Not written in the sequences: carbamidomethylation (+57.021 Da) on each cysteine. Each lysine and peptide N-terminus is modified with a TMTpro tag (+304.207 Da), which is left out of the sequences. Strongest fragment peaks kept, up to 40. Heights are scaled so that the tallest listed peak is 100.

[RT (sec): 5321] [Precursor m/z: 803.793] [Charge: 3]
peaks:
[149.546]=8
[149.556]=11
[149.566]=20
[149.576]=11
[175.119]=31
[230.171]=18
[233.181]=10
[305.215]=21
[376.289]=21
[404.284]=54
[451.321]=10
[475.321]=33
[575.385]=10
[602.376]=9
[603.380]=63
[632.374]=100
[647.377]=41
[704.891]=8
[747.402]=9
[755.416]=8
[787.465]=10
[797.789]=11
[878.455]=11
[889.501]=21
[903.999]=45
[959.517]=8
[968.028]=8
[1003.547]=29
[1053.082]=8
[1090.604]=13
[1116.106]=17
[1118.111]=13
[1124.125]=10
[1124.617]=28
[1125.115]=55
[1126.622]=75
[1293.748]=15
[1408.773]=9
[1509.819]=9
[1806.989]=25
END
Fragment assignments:
175.119  y1
632.374  y6
747.402  y7
1293.748  y9
647.377  y9 2+
1408.773  y10
704.891  y10 2+
1509.819  y11
755.416  y11 2+
1806.989  y14
903.999  y14 2+
968.028  y15 2+
1003.547  y16 2+
404.284  b1
475.321  b2
603.380  b3
787.465  b5
889.501  b11 2+
376.289  a1
575.385  a3
797.789  p-H2O 3+
305.215  tag ion
Peptide: VAQPSITDNKDGTVTVR [confident, 99%]
Modifications: only the fixed ones; Elemental formula: C91[13C]14H179N25[15N]4O34; Calculated monoisotopic mass: 2408.3520 Da; Backbone bonds with an ion: 10 of 16; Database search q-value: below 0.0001; Species: Mus musculus; Neutral mass: 2408.357 Da; Order not fixed by the main ion series: P4-S5, N9-K10, G12-V16

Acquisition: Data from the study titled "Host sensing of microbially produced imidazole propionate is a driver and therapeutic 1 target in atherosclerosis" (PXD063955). Sample: Mus musculus. Digestion protease: trypsin. Instrument: Orbitrap Fusion (fragmentation by HCD).